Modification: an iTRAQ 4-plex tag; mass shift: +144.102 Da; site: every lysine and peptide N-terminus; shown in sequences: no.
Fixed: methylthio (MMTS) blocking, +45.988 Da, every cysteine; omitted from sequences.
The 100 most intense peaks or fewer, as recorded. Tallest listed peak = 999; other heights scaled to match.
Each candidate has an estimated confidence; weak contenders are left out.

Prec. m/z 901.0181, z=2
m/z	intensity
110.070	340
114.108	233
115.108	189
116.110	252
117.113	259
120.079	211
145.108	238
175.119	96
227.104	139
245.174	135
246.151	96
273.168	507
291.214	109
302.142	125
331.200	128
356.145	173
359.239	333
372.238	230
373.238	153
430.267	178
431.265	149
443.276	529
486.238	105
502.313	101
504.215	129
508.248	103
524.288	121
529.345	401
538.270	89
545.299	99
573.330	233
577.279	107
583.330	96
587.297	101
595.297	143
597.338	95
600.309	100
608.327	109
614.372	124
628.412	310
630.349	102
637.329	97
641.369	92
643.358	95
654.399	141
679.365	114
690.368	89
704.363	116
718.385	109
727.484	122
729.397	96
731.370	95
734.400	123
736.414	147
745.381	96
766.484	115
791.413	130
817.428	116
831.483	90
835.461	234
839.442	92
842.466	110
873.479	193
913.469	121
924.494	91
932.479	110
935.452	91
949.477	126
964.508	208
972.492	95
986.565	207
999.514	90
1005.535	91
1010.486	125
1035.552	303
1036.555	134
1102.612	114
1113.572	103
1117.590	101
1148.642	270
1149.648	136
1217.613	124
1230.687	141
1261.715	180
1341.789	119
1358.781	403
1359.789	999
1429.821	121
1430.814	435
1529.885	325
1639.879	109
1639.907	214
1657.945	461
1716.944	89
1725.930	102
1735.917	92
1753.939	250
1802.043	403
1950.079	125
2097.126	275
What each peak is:
m/z 114.108: reporter
m/z 115.108: reporter
m/z 116.110: reporter
m/z 117.113: reporter
m/z 120.079: imm F
m/z 145.108: cleaved tag
m/z 175.119: y1
m/z 245.174: a1
m/z 273.168: b1
m/z 359.239: y3
m/z 372.238: b2
m/z 443.276: b3
m/z 766.484: b6
m/z 835.461: y7
m/z 964.508: y8
m/z 1035.552: y9
m/z 1036.555: y9 13C
m/z 1148.642: y10
m/z 1149.648: y10 13C
m/z 1261.715: y11
m/z 1358.781: y12
m/z 1429.821: y13
Sequence: QVAPLLAETLFDLAR
Confidence: very strong
Modified residues: only the fixed ones | Calculated monoisotopic mass: 1800.0267 Da | Precursor error: -2.8 ppm | Intensity explained: 30% | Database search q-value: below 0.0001 | Protein match: Pantothenate synthetase (panC, B5ES06) | Residues: 197-211 | Organism: Acidithiobacillus ferrooxidans | Order not shown by the fragments: T9-D12, L13-A14

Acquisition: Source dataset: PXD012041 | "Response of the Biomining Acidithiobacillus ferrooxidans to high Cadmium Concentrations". organism=Acidithiobacillus ferrooxidans ATCC 53993. The proteins had been digested by trypsin. The mass spectrometer was TripleTOF 5600.